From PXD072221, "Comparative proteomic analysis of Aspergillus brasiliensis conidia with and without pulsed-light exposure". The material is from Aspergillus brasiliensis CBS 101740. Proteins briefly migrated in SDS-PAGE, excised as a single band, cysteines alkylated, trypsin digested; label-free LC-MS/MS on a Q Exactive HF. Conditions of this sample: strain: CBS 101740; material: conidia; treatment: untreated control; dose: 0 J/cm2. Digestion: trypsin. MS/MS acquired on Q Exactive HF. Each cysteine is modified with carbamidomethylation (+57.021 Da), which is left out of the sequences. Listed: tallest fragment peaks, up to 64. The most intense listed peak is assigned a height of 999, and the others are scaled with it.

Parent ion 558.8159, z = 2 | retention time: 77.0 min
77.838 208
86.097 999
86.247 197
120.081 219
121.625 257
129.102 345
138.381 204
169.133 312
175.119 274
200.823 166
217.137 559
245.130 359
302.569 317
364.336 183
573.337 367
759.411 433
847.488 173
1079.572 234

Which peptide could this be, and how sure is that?
IMLWVALDR (0.98)

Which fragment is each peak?
86.097 → Imm-L/I
175.119 → y(1)
217.137 → a(2)
245.130 → b(2)
573.337 → y(5)
759.411 → y(6)

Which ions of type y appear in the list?
y1, y5 and y6.

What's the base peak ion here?
Assignment for m/z 86.097: Imm-L/I, i.e. the immonium ion of leucine or isoleucine.

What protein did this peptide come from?
Uncharacterized protein (ASPBRDRAFT_135349, A0A1L9U7J6), residues 472 to 480.

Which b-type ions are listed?
b2.